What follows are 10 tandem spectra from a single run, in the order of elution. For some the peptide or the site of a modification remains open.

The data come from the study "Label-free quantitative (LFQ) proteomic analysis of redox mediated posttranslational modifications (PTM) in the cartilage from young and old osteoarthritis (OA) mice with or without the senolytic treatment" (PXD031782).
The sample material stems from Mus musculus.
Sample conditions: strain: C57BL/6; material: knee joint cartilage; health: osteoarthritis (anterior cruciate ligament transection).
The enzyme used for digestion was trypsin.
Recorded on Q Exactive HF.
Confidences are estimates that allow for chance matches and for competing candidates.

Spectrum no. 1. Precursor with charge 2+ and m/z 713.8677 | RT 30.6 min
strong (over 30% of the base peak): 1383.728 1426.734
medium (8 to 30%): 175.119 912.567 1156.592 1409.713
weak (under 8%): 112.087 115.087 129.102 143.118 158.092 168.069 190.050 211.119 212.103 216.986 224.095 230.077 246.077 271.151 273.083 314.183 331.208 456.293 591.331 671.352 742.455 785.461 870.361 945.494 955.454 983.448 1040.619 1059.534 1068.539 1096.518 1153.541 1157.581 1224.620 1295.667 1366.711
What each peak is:
imm R-NH3: 112.087
y1-NH3: 158.092
y1: 175.119
b2: 271.151
y3-NH3: 314.183
y3: 331.208
y8: 785.461
b8: 870.361
y9: 945.494
a9: 955.454
b9: 983.448
y10: 1059.534
b11: 1153.541
y11: 1156.592
y12-NH3: 1295.667
precursor: 1426.734
Interpretation: (+43.01)-ARPNC(+57.02)GGNLLGVR (confidence 80%)

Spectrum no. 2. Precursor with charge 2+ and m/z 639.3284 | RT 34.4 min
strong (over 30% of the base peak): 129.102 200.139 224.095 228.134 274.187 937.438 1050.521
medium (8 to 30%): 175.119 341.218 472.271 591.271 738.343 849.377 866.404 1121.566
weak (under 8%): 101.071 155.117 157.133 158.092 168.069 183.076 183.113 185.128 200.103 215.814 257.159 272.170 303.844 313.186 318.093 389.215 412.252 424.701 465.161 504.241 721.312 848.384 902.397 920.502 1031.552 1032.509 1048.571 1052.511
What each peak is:
imm Q: 101.071
a1: 129.102
AI-CO internal: 157.133
y1-NH3: 158.092
y1: 175.119
AI internal: 185.128
AQ internal: 200.103
a2: 200.139
b2: 228.134
y2-NH3: 257.159
y2: 274.187
IAQ internal: 313.186
SDD internal: 318.093
b3: 341.218
y3: 389.215
b4: 412.252
y7-H2O²⁺: 424.701
FSDD internal: 465.161
y4: 504.241
y5: 591.271
y6-NH3: 721.312
y6: 738.343
y7-H2O: 848.384
y7-NH3: 849.377
y7: 866.404
y8: 937.438
y9-H2O: 1032.509
y9: 1050.521
y10: 1121.566
Interpretation: (+57.02)-VAIAQFSDDVR (confidence 85%)
Precursor mass error: +0.8 ppm
Share of listed intensity explained: 81%
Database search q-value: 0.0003

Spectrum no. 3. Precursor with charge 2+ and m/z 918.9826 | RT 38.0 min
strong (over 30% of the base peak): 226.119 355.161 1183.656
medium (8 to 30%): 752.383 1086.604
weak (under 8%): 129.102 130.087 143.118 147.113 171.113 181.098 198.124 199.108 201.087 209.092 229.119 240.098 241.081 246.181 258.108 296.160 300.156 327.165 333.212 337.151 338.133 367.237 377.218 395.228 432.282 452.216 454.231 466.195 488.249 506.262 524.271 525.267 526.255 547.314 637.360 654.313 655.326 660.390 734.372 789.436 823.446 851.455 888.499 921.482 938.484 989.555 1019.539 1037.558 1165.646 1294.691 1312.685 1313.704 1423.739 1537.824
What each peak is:
y1-H2O: 129.102
y1-NH3: 130.087
a2: 143.118
y1: 147.113
b2: 171.113
PT-H2O internal: 181.098
PQ-CO internal: 198.124
PT internal: 199.108
AE internal: 201.087
PQ internal: 226.119
VE internal: 229.119
QE-H2O internal: 240.098
y2: 246.181
QE internal: 258.108
PPT internal: 296.160
b3: 300.156
y3: 333.212
EPQ-H2O internal: 337.151
EPQ internal: 355.161
PPTV internal: 395.228
y4: 432.282
PQEP internal: 452.216
PPTVE internal: 524.271
b5: 525.267
y5: 547.314
PPTVEL internal: 637.360
b6: 654.313
PTVELD internal: 655.326
y6: 660.390
y7: 789.436
y8: 888.499
y9: 989.555
y10: 1086.604
y11-H2O: 1165.646
y11: 1183.656
y12-H2O: 1294.691
y12: 1312.685
y13-NH3: 1423.739
y14: 1537.824
Interpretation: VAEPQEPPTVELDVSVK (confidence 99%)
Precursor mass error: -0.6 ppm
Share of listed intensity explained: 80%
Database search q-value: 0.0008
Termini: one end was not made by the enzyme

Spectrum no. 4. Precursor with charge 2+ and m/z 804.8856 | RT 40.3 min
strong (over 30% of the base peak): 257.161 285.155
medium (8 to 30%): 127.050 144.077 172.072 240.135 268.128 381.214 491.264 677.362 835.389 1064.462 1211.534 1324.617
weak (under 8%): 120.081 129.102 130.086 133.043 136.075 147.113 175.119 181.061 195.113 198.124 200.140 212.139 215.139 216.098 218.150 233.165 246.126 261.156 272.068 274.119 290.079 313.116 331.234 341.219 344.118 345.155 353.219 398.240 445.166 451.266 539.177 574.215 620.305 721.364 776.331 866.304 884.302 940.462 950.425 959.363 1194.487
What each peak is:
imm F: 120.081
y1-H2O: 129.102
y1-NH3: 130.086
imm C(cam): 133.043
a1: 144.077
y1: 147.113
b1: 172.072
y2-H2O: 200.140
NT internal: 216.098
y2: 218.150
C(+57.02)L-CO internal: 246.126
a2: 257.161
b2-NH3: 268.128
EC(+57.02)-H2O internal: 272.068
C(+57.02)L internal: 274.119
b2: 285.155
EC(+57.02) internal: 290.079
y3: 331.234
NDN internal: 344.118
b3-NH3: 381.214
b3: 398.240
NDNT internal: 445.166
y4: 491.264
y5: 620.305
y7: 835.389
y8: 950.425
y9: 1064.462
y10: 1211.534
y11: 1324.617
Interpretation: (+57.02)-NLLFNDNTEC(+57.02)LAK (confidence 75%)

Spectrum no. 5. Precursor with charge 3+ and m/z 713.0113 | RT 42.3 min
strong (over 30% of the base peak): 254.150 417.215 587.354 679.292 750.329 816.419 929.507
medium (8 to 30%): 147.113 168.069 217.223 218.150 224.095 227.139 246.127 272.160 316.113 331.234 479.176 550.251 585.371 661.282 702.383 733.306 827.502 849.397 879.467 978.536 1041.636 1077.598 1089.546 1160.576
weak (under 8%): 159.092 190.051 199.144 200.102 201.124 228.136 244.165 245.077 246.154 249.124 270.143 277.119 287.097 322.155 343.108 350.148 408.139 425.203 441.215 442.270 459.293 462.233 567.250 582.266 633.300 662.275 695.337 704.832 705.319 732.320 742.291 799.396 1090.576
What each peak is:
y1: 147.113
QA internal: 200.102
y2-NH3: 201.124
y2: 218.150
VQ internal: 228.136
a2: 244.165
DE internal: 245.077
b2-H2O: 254.150
b2: 272.160
NDG internal: 287.097
DEA internal: 316.113
y3: 331.234
YDE internal: 408.139
b3-H2O: 417.215
y4-NH3: 442.270
y4: 459.293
YDEA internal: 479.176
b4: 550.251
y6: 587.354
b5-H2O: 661.282
b5: 679.292
y7: 702.383
b6-H2O: 732.320
b6: 750.329
y8-NH3: 799.396
y8: 816.419
b7: 849.397
y9: 929.507
y10: 1089.546
y11: 1160.576
Interpretation: (+57.02)-LTYDEAVQAC(+57.02)LNDGAQIAK (confidence 75%)

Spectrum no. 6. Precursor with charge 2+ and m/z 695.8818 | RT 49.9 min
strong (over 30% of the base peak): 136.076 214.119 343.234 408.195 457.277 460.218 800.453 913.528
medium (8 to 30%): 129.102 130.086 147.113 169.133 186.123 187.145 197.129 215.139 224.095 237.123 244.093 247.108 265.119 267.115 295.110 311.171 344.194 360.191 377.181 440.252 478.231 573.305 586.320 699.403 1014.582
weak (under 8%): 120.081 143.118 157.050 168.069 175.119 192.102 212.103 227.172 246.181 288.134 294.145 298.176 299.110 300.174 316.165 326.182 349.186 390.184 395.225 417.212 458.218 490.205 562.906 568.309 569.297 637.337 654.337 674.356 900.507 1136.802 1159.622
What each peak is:
y1-H2O: 129.102
y1-NH3: 130.086
imm Y: 136.076
y1: 147.113
PV-CO internal: 169.133
a2: 186.123
TL-CO internal: 187.145
PV internal: 197.129
NP internal: 212.103
b2: 214.119
TL internal: 215.139
YT-CO internal: 237.123
EN internal: 244.093
y2: 246.181
YT-H2O internal: 247.108
YT internal: 265.119
NPV internal: 311.171
y3: 343.234
a3: 349.186
b3: 377.181
y4-NH3: 440.252
y4: 457.277
b4-H2O: 460.218
b4: 478.231
y5-H2O: 568.309
y5-NH3: 569.297
b5-H2O: 573.305
y5: 586.320
b6-H2O: 674.356
y6: 699.403
y7: 800.453
y8: 913.528
y9: 1014.582
Interpretation: (+43.01)-GIYTLTLENPVK (confidence 90%)
Precursor mass error: -1.0 ppm
Share of listed intensity explained: 77%
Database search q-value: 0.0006

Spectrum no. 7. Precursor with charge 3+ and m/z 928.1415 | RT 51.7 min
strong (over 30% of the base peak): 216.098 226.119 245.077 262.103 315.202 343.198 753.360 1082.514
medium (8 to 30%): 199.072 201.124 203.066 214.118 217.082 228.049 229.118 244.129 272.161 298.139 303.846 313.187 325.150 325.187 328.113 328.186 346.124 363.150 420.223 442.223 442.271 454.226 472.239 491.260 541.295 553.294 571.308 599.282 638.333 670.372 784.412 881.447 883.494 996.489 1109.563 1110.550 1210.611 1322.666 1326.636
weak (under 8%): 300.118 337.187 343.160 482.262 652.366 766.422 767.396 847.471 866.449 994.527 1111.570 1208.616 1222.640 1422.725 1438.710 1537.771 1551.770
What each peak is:
b3-H2O: 226.119
b3: 244.129
y2-NH3: 245.077
y2: 262.103
TAV internal: 272.161
VNV internal: 313.187
a4: 315.202
EVN-H2O internal: 325.150
b4-H2O: 325.187
VVE internal: 328.186
PPAA internal: 337.187
EVN internal: 343.160
b4: 343.198
y3-NH3: 346.124
y3: 363.150
PGPPA internal: 420.223
b5: 442.271
PGPPAA internal: 491.260
b6-H2O: 553.294
b6: 571.308
PPAAFD internal: 599.282
b7-H2O: 652.366
b7: 670.372
b8-NH3: 767.396
b8: 784.412
b9-NH3: 866.449
b9: 883.494
Interpretation: ATAVVEVNVLDKPGPPAAFDITDVTNE (confidence 90%)
Precursor mass error: -1.6 ppm
Share of listed intensity explained: 52%
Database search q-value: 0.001
Termini: one end was not made by the enzyme

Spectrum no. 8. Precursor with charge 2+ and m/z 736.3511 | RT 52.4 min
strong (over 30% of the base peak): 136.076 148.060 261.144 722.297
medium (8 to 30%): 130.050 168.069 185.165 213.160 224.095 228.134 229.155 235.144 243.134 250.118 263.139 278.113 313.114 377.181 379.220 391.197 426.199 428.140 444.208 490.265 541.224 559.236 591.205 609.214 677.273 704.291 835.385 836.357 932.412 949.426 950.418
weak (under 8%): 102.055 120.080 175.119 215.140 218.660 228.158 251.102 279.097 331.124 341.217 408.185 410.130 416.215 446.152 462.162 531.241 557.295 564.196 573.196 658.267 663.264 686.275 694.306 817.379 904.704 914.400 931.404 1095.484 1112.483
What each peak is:
imm E: 102.055
y1-H2O: 130.050
imm Y: 136.076
y1: 148.060
VL-CO internal: 185.165
VL internal: 213.160
IN internal: 228.134
YV-CO internal: 235.144
y2-H2O: 243.134
NY-CO internal: 250.118
a2: 251.102
y2: 261.144
YV internal: 263.139
NY internal: 278.113
b2: 279.097
GGSE internal: 331.124
IIN internal: 341.217
NYV internal: 377.181
INY internal: 391.197
b5-H2O: 462.162
INYV internal: 490.265
b6-H2O: 591.205
b6: 609.214
a7: 694.306
b7-H2O: 704.291
b7: 722.297
b8-H2O: 817.379
b8: 835.385
b9: 949.426
b10: 1112.483
Interpretation: YDGGSEIINYVLE (confidence 99%)
Precursor mass error: -0.1 ppm
Share of listed intensity explained: 72%
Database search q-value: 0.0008
Termini: one end was not made by the enzyme

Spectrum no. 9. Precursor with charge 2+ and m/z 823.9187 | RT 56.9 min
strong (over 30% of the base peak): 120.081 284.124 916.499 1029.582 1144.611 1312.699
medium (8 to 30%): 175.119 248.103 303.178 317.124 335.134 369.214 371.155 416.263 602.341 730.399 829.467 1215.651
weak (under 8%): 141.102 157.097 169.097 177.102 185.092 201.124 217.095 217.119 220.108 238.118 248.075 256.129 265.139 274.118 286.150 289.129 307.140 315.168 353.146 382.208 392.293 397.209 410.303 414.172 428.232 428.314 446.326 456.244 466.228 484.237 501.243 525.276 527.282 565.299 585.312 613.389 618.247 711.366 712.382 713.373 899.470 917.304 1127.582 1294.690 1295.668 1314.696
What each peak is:
imm F: 120.081
PA-CO internal: 141.102
SP-CO internal: 157.097
PA internal: 169.097
y1: 175.119
SP internal: 185.092
IS internal: 201.124
a2: 220.108
SPA-H2O internal: 238.118
b2: 248.103
SPA internal: 256.129
PAD internal: 284.124
y2-NH3: 286.150
y2: 303.178
a3: 307.140
SVQ internal: 315.168
b3-H2O: 317.124
b3: 335.134
SPAD internal: 371.155
PADI internal: 397.209
b4-H2O: 414.172
y3: 416.263
QWL internal: 428.232
PADIS internal: 484.237
SVQW internal: 501.243
y4-NH3: 585.312
y4: 602.341
b6: 618.247
y5-NH3: 713.373
y5: 730.399
y6: 829.467
y7-NH3: 899.470
y7: 916.499
y8: 1029.582
y9-NH3: 1127.582
y9: 1144.611
y10: 1215.651
y11-H2O: 1294.690
y11-NH3: 1295.668
y11: 1312.699
Interpretation: (+43.01)-GFSPADISVQWLQR (confidence 90%)
Precursor mass error: +1.0 ppm
Share of listed intensity explained: 88%
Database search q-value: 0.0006

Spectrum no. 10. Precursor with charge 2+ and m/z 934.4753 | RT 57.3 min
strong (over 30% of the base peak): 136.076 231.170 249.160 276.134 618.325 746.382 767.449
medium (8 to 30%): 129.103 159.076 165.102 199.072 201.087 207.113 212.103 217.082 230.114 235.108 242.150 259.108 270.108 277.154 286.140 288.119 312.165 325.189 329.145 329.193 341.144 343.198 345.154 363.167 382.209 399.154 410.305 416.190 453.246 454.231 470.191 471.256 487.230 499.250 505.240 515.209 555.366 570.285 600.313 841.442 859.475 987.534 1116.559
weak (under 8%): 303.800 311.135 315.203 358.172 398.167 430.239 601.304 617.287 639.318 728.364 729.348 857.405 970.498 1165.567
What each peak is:
imm Y: 136.076
SA internal: 159.076
SE-H2O internal: 199.072
EA internal: 201.087
AY-CO internal: 207.113
SAA-H2O internal: 212.103
SE internal: 217.082
SAA internal: 230.114
y2: 231.170
AY internal: 235.108
LQ internal: 242.150
YL-CO internal: 249.160
b2-NH3: 259.108
EAS-H2O internal: 270.108
b2: 276.134
YL internal: 277.154
EAS internal: 288.119
QEA-H2O internal: 311.135
QEA internal: 329.145
SAAI internal: 343.198
b3-H2O: 345.154
QSAA internal: 358.172
b3: 363.167
b4-H2O: 416.190
b5-H2O: 487.230
b5: 505.240
b6-H2O: 600.313
b6-NH3: 601.304
b6: 618.325
b8-H2O: 728.364
b8-NH3: 729.348
b8: 746.382
b9: 859.475
b10-NH3: 970.498
b10: 987.534
b11: 1116.559
Interpretation: FQSAAIGALQEASEAYLV (confidence 99%)
Precursor mass error: -0.2 ppm
Share of listed intensity explained: 65%
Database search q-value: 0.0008
Termini: one end was not made by the enzyme